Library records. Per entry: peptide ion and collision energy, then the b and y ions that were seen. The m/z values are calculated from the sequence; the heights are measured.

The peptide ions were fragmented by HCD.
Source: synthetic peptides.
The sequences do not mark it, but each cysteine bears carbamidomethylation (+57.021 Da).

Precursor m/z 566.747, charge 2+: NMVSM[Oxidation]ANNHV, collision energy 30
<peaks>
118.086;0.12 "y(1)"
246.091;0.77 "b(2)"
255.145;0.14 "y(2)"
345.159;0.56 "b(3)"
483.231;0.13 "y(4)"
554.268;0.26 "y(5)"
701.304;0.15 "y(6)"
788.336;1.00 "y(7)"
887.404;0.63 "y(8)"
</peaks>

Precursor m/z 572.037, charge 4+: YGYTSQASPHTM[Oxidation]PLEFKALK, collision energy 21
<peaks>
147.113;0.04 "y(1)"
221.092;0.60 "b(2)"
303.702;0.09 "y(5)++"
384.155;0.25 "b(3)"
444.244;0.02 "y(11)+++"
476.595;0.08 "y(12)+++"
485.203;0.13 "b(4)"
505.606;0.10 "y(13)+++"
529.285;0.13 "y(14)+++"
600.982;0.67 "y(16)+++"
606.397;0.05 "y(5)"
634.664;1.00 "y(17)+++"
665.863;0.04 "y(11)++"
670.782;0.12 "b(12)++"
675.984;0.02 "b(18)+++"
689.019;0.91 "y(18)+++"
700.294;0.04 "b(6)"
708.026;0.54 "y(19)+++"
713.679;0.02 "b(19)+++"
714.389;0.24 "y(12)++"
735.440;0.14 "y(6)"
757.905;0.23 "y(13)++"
771.331;0.04 "b(7)"
775.851;0.02 "b(14)++"
793.424;0.45 "y(14)++"
840.372;0.06 "b(15)++"
857.453;0.17 "y(15)++"
900.969;0.30 "y(16)++"
945.577;0.03 "y(8)"
951.493;0.12 "y(17)++"
</peaks>

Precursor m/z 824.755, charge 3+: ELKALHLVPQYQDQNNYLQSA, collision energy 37
<peaks>
177.087;0.57 "y(2)"
243.134;0.06 "b(2)"
305.146;0.18 "y(3)"
346.708;0.18 "b(6)++"
403.250;0.06 "b(7)++"
442.266;0.11 "b(4)"
452.784;0.05 "b(8)++"
555.350;0.04 "b(5)"
646.872;0.05 "b(11)++"
692.409;0.24 "b(6)"
805.493;0.23 "b(7)"
832.444;0.05 "b(14)++"
889.465;0.05 "b(15)++"
904.561;1.00 "b(8)"
1129.673;0.04 "b(10)"
</peaks>

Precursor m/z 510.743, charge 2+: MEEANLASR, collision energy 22
<peaks>
175.119;0.02 "y(1)"
261.090;0.67 "b(2)"
262.151;0.11 "y(2)"
333.188;0.22 "y(3)"
380.701;0.02 "y(7)++"
390.133;0.17 "b(3)"
445.222;0.05 "y(8)++"
446.272;0.10 "y(4)"
461.170;0.08 "b(4)"
560.315;0.23 "y(5)"
575.213;0.03 "b(5)"
631.352;0.32 "y(6)"
688.297;0.04 "b(6)"
759.334;0.02 "b(7)"
760.395;1.00 "y(7)"
889.437;0.33 "y(8)"
</peaks>

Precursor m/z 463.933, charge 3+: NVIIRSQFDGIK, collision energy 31
<peaks>
147.113;0.21 "y(1)"
214.119;0.12 "b(2)"
260.197;0.03 "y(2)"
317.218;0.20 "y(3)"
327.203;0.01 "b(3)"
432.245;0.03 "y(4)"
475.756;0.10 "y(8)++"
532.298;0.55 "y(9)++"
537.291;0.01 "b(9)++"
579.314;0.03 "y(5)"
588.840;1.00 "y(10)++"
622.343;0.01 "b(11)++"
638.375;0.06 "y(11)++"
707.372;0.01 "y(6)"
794.404;0.03 "y(7)"
950.505;0.01 "y(8)"
1063.589;0.01 "y(9)"
1073.574;0.01 "b(9)"
</peaks>

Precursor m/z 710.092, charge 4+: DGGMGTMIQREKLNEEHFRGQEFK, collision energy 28
<peaks>
147.113;0.08 "y(1)"
173.056;0.11 "b(2)"
230.077;0.30 "b(3)"
294.181;0.14 "y(2)"
361.118;0.02 "b(4)"
524.770;0.04 "y(8)++"
589.291;0.04 "y(9)++"
692.352;0.05 "y(16)+++"
730.047;0.08 "y(17)+++"
767.376;0.06 "y(12)++"
773.727;0.19 "y(18)+++"
807.409;0.17 "y(19)+++"
826.417;1.00 "y(20)+++"
848.729;0.08 "b(22)+++"
870.097;0.17 "y(21)+++"
889.104;0.23 "y(22)+++"
908.111;0.03 "y(23)+++"
</peaks>

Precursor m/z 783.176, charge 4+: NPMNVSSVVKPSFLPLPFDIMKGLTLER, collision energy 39
<peaks>
175.119;0.41 "y(1)"
209.126;0.02 "y(3)++"
212.103;0.29 "b(2)"
304.162;0.08 "y(2)"
343.143;0.54 "b(3)"
408.751;0.09 "y(7)++"
417.246;0.36 "y(3)"
457.186;0.23 "b(4)"
518.293;0.15 "y(4)"
530.813;0.07 "y(9)++"
556.255;0.13 "b(5)"
588.326;0.10 "y(10)++"
631.377;0.10 "y(5)"
643.287;0.02 "b(6)"
661.860;0.10 "y(11)++"
688.399;0.88 "y(6)"
710.387;1.00 "y(12)++"
730.319;0.02 "b(7)"
734.750;0.03 "y(19)+++"
766.929;0.10 "y(13)++"
815.455;0.25 "y(14)++"
816.494;0.56 "y(7)"
829.387;0.03 "b(8)"
871.997;0.07 "y(15)++"
945.531;0.08 "y(16)++"
947.534;0.44 "y(8)"
989.048;0.03 "y(17)++"
1037.574;0.07 "y(18)++"
1060.618;0.29 "y(9)"
1101.621;0.03 "y(19)++"
1175.645;0.23 "y(10)"
1322.714;0.11 "y(11)"
1419.766;0.62 "y(12)"
1532.850;0.06 "y(13)"
1629.903;0.29 "y(14)"
</peaks>

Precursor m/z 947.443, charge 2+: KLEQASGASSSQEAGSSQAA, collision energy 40
<peaks>
161.092;0.18 "y(2)"
242.186;0.21 "b(2)"
289.151;0.25 "y(3)"
371.229;0.35 "b(3)"
376.183;0.12 "y(4)"
480.243;0.06 "b(10)++"
499.287;0.33 "b(4)"
520.236;0.05 "y(6)"
523.759;0.05 "b(11)++"
570.325;0.54 "b(5)"
587.789;0.09 "b(12)++"
591.273;0.11 "y(7)"
652.310;0.46 "b(13)++"
657.357;0.47 "b(6)"
687.828;0.06 "b(14)++"
714.378;0.36 "b(7)"
785.415;1.00 "b(8)"
872.447;0.60 "b(9)"
959.479;0.43 "b(10)"
1046.511;0.31 "b(11)"
1174.570;0.27 "b(12)"
1303.612;0.16 "b(13)"
1374.650;0.06 "b(14)"
</peaks>

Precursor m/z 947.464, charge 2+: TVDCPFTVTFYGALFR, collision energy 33
<peaks>
175.119;0.11 "y(1)"
201.123;0.43 "b(2)"
316.150;0.36 "b(3)"
322.187;0.05 "y(2)"
435.271;0.06 "y(3)"
476.181;0.11 "b(4)"
506.309;0.05 "y(4)"
563.330;0.23 "y(5)"
573.234;0.03 "b(5)"
709.877;0.06 "y(12)++"
720.302;0.03 "b(6)"
726.393;0.21 "y(6)"
789.892;0.04 "y(13)++"
873.462;0.26 "y(7)"
974.509;0.83 "y(8)"
1073.578;0.41 "y(9)"
1174.625;0.46 "y(10)"
1321.694;0.20 "y(11)"
1418.747;1.00 "y(12)"
1578.777;0.08 "y(13)"
1693.804;0.13 "y(14)"
</peaks>

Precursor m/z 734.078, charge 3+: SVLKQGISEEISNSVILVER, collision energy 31
<peaks>
175.119;0.21 "y(1)"
187.108;0.02 "b(2)"
300.192;0.16 "b(3)"
304.162;0.14 "y(2)"
403.230;0.27 "y(3)"
516.314;0.49 "y(4)"
536.288;0.22 "b(10)++"
592.830;0.06 "b(11)++"
629.398;1.00 "y(5)"
636.346;0.04 "b(12)++"
693.367;0.03 "b(13)++"
736.883;0.11 "b(14)++"
815.499;0.38 "y(7)"
929.541;0.38 "y(8)"
942.525;0.15 "b(9)"
1016.573;0.66 "y(9)"
1071.568;0.49 "b(10)"
1129.658;0.08 "y(10)"
1184.652;0.10 "b(11)"
1258.700;0.04 "y(11)"
</peaks>